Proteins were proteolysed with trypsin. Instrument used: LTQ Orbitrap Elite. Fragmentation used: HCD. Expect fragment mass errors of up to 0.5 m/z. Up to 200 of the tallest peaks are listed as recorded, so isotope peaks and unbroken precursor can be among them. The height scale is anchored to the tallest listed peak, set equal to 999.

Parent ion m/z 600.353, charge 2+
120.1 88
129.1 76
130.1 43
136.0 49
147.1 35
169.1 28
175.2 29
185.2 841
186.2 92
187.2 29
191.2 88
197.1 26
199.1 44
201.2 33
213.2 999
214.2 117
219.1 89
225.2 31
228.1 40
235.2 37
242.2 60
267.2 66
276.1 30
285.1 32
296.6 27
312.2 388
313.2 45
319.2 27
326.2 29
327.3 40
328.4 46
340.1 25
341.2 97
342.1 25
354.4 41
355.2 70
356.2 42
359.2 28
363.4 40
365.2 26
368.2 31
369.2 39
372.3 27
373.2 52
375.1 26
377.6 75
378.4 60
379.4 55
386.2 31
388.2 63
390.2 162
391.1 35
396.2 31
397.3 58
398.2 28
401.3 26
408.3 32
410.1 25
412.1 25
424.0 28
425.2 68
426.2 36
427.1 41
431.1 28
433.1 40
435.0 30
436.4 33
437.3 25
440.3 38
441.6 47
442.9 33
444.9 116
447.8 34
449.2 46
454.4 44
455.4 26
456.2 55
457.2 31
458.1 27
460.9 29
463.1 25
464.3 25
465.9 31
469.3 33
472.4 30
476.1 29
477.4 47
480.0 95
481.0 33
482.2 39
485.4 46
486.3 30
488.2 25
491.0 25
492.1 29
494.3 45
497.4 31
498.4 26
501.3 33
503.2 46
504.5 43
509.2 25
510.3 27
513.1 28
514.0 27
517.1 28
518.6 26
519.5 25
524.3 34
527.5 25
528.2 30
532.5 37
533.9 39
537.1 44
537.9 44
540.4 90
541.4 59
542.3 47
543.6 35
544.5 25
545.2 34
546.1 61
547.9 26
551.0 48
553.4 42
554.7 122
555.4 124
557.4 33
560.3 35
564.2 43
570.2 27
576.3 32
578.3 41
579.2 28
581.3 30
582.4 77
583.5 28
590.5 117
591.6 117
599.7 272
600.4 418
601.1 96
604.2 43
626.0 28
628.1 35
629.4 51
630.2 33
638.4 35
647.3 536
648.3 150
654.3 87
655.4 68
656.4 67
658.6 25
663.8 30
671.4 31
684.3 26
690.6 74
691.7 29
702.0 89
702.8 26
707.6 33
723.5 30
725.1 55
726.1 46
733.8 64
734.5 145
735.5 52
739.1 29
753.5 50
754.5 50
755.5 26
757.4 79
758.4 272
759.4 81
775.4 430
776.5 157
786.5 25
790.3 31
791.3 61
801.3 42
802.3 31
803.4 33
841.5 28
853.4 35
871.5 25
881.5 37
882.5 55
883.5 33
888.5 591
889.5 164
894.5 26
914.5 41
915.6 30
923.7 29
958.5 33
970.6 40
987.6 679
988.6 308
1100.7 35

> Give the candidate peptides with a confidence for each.
VIVLQGSINEK - firm

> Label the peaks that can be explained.
147.1 [y1], 276.1 [y2], 390.2 [y3], 503.2 [y4], 590.5 [y5], 647.3 [y6], 775.4 [y7], 888.5 [y8], 444.9 [y8++], 987.6 [y9], 1100.7 [y10], 213.2 [b2], 312.2 [b3], 553.4 [b5], 757.4 [y7-H2O], 758.4 [y7-NH3], 185.2 [a2], 397.3 [a4], 391.1 [y3 isotope], 648.3 [y6 isotope], 759.4 [y7-NH3 isotope], 776.5 [y7 isotope], 889.5 [y8 isotope], 988.6 [y9 isotope]

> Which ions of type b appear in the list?
b2, b3 and b5.